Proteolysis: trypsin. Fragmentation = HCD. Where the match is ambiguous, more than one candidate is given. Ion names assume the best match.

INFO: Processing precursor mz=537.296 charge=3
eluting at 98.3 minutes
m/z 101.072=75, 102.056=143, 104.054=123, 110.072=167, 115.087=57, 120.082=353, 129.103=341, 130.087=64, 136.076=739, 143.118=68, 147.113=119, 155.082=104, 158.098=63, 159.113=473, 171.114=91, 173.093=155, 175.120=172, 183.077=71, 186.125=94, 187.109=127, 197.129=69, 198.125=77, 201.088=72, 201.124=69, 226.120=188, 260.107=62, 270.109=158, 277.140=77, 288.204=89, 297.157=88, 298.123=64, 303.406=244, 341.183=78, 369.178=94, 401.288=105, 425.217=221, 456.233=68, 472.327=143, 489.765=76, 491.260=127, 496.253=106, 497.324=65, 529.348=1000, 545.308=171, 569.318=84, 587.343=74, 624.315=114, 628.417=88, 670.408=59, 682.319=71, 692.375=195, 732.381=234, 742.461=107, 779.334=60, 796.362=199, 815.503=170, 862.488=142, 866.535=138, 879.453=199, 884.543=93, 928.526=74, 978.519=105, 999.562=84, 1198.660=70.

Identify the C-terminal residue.
Arginine, written R.

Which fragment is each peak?
y1+ +R 175.120, y2+ +L 288.204, y3+ +L 401.288, y4+ +A 472.327, y5+ +G 529.348, y6+ +V 628.417, y7+ +N 742.461, y9+ +GE 928.526, y10+ +A 999.562, y12+ +AQ 1198.660, b2+ +SV 187.109, a2+ 159.113, int(PQA) 297.157, int(PQAQ) 425.217, int(PQAQA) 496.253, imm. Q 101.072, imm. E 102.056

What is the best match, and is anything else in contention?
SVPQAQAGENVGALLR (99%)

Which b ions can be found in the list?
b2.

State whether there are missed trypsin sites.
None were missed.